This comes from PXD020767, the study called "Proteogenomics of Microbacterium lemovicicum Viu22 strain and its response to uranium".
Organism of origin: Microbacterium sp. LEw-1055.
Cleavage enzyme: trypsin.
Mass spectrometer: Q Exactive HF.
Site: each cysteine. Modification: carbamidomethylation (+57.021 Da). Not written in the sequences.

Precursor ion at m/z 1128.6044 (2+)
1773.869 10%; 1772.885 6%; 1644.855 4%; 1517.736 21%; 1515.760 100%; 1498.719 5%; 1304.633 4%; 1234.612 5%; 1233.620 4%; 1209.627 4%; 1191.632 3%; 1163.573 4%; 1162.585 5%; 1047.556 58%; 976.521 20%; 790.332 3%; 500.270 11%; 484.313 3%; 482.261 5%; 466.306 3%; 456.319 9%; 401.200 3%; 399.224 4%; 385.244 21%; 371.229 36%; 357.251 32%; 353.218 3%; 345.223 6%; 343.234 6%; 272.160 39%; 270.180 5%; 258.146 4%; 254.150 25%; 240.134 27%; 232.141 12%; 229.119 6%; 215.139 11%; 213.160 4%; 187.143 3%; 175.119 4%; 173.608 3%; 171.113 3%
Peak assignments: 175.119 y1, 232.141 y2, 345.223 y3, 976.521 y9, 1047.556 y10, 1162.585 y11, 1233.620 y12, 1515.760 y15, 1772.885 y17, 215.139 b2, 272.160 b3, 385.244 b4, 484.313 b5, 1498.719 y15-NH3, 254.150 b3-H2O, 466.306 b5-H2O, 1191.632 b12-H2O, 187.143 a2, 357.251 a4, 456.319 a5, 171.113 int(GL), 213.160 int(LV), 229.119 int(VE), 240.134 int(EK-H2O), 258.146 int(EK), 270.180 int(GLV), 371.229 int(TGLV), 399.224 int(GLVE)
Candidate sequences: {"ITGLVEKPNAADAPSNYAVIGR": "99%"}
Modifications: none